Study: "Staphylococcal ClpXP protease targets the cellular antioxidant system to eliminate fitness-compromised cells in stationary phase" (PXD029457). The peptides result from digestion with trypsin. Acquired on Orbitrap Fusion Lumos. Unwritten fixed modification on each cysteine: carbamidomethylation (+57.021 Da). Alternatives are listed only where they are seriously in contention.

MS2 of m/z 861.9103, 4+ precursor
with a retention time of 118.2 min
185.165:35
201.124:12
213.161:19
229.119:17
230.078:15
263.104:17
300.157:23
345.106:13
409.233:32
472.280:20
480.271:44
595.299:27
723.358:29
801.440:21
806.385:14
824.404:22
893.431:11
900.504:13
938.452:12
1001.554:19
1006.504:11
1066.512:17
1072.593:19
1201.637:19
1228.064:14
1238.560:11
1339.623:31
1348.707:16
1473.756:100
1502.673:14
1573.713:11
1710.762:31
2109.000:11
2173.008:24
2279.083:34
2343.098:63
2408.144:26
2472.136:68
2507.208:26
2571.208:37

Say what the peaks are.
409.233 (y3 +PHR), 480.271 (y4 +A), 595.299 (y5 +D), 723.358 (y6 +Q), 824.404 (y7 +T), 938.452 (y8 +N), 1066.512 (y9 +Q), 1238.560 (y11 +GD), 1502.673 (y13 +YT), 1573.713 (y14 +A), 1710.762 (y15 +H), 2173.008 (y19), 2343.098 (y21 +GL), 2472.136 (y22 +E), 2571.208 (y23 +V), 213.161 (b2 +VL), 2507.208 (b23), 2109.000 (y19-CH4SO), 2279.083 (y21-CH4SO), 2408.144 (y22-CH4SO), 1228.064 (y22-NH3++), 185.165 (a2), 201.124 (int VE-CO), 229.119 (int VE), 230.078 (int ND), 263.104 (int DF), 300.157 (int EGL), 345.106 (int NDD)

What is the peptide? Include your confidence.
VLNDDFGLVEGLM(+15.99)TTIHAYTGDQNTQDAPHR, 0.99

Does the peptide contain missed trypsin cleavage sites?
Zero.

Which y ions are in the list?
y3, y4, y5, y6, y7, y8, y9, y11, y13, y14, y15, y19, y21, y22 and y23.